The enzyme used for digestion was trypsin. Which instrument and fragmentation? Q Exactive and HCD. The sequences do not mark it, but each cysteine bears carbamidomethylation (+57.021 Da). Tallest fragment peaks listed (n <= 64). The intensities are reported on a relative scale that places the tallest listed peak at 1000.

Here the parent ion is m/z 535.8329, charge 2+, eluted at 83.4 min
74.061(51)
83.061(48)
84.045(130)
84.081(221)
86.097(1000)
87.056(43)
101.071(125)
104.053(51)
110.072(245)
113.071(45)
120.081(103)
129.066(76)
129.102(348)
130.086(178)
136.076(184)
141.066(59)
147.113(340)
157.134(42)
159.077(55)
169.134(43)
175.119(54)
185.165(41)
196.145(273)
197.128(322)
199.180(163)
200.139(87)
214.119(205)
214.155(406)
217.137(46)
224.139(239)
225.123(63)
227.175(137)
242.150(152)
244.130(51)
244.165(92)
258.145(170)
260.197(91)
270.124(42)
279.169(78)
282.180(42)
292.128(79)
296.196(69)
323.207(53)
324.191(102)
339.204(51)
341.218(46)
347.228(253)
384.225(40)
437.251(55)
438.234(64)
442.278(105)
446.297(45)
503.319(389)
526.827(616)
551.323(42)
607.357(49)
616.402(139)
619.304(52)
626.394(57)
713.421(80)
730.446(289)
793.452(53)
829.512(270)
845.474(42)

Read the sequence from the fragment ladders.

The neutral mass calculated from the precursor m/z 535.8329 and charge 2+ is 1069.651 Da.

In the y series, reading runs from the C-terminus and begins at water plus a proton (19.018):
y1 147.113: +128.095 = K
y2 260.197: +113.084 = L/I
y3 347.228: +87.031 = S
y4 446.297: +99.069 = V
y5 503.319: +57.022 = G
y6 616.402: +113.083 = L/I
y7 730.446: +114.044 = N
y8 829.512: +99.066 = V
What is left from the last y ion to MH+: 241.15 = tentatively L/I + Q, order unknown

b series, read from the N-terminus, beginning at a proton (1.007):
b2 242.150: +241.143 = tentatively L/I + Q, order unknown
b3 341.218: +99.068 = V

Partial sequence: <gap 241.143>VNLGVSLK. I and L are not distinguished.

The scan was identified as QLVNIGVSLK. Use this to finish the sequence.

241.143 Da is QL, whose residues add up to 241.143.
The peptide's calculated mass is 1069.650 Da.

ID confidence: confident, 99%
Assignments: immonium Q-NH3 at 84.045 | immonium K-NH3 at 84.081 | immonium L/I at 86.097 | immonium N at 87.056 | a1 at 101.071 | y1-H2O at 129.102 | y1-NH3 at 130.086 | y1 at 147.113 | int. VN at 214.119 | a2 at 214.155 | b2-H2O at 224.139 | b2-NH3 at 225.123 | b2 at 242.150 | int. GVS at 244.130 | y2 at 260.197 | b3-H2O at 323.207 | b3-NH3 at 324.191 | b3 at 341.218 | y3 at 347.228 | int. VNIG at 384.225 | b4-H2O at 437.251 | b4-NH3 at 438.234 | y4 at 446.297 | y5 at 503.319 | precursor-H2O++ at 526.827 | b5-NH3 at 551.323 | b6-H2O at 607.357 | y6 at 616.402 | y7-NH3 at 713.421 | y7 at 730.446 | b8-H2O at 793.452 | y8 at 829.512